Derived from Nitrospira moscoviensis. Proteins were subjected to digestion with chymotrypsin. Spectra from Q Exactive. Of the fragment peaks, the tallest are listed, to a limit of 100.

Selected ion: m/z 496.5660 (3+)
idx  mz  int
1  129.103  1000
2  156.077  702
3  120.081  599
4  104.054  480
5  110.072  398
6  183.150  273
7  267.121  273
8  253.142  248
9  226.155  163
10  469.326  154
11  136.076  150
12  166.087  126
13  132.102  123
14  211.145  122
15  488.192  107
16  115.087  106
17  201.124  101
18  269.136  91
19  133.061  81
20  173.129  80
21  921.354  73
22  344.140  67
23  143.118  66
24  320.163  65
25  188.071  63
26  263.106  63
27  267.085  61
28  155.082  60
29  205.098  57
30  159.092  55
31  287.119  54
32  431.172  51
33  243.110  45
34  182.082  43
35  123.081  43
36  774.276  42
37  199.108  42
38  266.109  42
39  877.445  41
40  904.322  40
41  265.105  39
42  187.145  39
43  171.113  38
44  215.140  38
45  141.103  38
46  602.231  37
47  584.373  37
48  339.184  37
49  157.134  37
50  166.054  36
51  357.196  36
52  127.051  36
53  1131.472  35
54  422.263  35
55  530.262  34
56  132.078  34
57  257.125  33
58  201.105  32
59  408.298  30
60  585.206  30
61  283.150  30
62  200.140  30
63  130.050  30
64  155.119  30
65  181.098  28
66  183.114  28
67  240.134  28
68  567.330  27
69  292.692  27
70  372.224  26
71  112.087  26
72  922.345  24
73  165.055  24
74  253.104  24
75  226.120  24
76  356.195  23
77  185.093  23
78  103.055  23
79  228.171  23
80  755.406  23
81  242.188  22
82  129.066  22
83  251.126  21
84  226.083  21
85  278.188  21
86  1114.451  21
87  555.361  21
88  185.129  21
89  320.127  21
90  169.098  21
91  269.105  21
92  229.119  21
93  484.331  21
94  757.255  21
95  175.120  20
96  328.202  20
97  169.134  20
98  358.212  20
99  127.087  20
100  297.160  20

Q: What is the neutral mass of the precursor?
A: 1486.676 Da, which is the difference m/z − 1.00728 multiplied by 3.

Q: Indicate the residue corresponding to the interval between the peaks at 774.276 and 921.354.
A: Gap of 147.078 observed, consistent with residue mass 147.068 for phenylalanine (F).

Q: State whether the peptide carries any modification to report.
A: None to report.

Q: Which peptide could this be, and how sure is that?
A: MPKPIFGDNGSGMH [very strong, 99%]

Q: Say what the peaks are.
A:
mz,ion
156.077,y1
287.119,y2
344.140,y3
431.172,y4
488.192,y5
602.231,y6
774.276,y8
921.354,y9
1131.472,y11
357.196,b3
567.330,b5
269.105,y2-H2O
585.206,y6-NH3
757.255,y8-NH3
904.322,y9-NH3
1114.451,y11-NH3
339.184,b3-H2O
201.105,a2
320.127,int FGD
358.212,int PIF
530.262,int PIFGD
104.054,immonium M
110.072,immonium H
120.081,immonium F

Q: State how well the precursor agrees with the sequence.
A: That is an error of +4.3 ppm, since the calculated m/z is 496.5638.

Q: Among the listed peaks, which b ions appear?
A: b3 and b5.

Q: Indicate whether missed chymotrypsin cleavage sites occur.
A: The sequence shows 1: after F6.

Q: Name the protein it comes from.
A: Glutamine synthetase (glnA, A0A0K2G9R8), residues 255 to 268.